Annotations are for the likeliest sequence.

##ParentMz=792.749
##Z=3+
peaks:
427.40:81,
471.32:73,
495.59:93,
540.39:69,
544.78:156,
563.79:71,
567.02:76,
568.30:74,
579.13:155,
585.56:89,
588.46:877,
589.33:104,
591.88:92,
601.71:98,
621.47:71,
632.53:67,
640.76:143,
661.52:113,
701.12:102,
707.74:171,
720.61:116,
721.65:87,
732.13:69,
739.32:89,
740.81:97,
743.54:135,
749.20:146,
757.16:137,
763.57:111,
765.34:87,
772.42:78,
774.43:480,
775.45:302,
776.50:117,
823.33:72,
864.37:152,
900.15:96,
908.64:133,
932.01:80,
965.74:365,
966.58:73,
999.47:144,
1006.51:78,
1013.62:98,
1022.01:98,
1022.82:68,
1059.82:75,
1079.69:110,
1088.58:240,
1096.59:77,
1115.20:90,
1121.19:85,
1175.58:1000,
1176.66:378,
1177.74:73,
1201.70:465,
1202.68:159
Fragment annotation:
y8+ 864.37
y11+ +PDV 1175.58
y11++ 588.46
y15++ 823.33
y18++ +DVA 965.74
y19++ +L 1022.01
y21++ +GE 1115.20
b9++ 495.59
b10+ +V 1088.58
b10++ 544.78
b11+ +L 1201.70
b11++ 601.71
b13++ +PD 707.74
b14++ +V 757.16
b19++ 1006.51
y11+ 13C 1176.66
b11+ 13C 1202.68
Ranking: {"FGELDVAEKVLPDVDGVVEFAK": "secure"}
Chemical formula: C109H170N24O35 | Monoisotopic mass: 2375.2260 Da | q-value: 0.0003 | Protein match: glutathione transferase (Os10g0528300, Q7G7F5) | Protein's organism: Oryza sativa | Measured neutral mass: 2375.225 Da | Residues the ladder does not order: G2-E3, D5-A7, E8-K9, P12-D13, D15-E19, F20-K22

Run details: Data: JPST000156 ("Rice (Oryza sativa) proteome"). Organism(s): Oryza sativa. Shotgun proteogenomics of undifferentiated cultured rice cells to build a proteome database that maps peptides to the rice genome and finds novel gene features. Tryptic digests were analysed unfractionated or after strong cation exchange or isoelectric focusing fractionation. Recorded for this sample: material: undifferentiated cultured cells; extract: tryptic digest. Cleavage enzyme: trypsin. The data come from LTQ Orbitrap. Fragment tolerance: 0.5 m/z.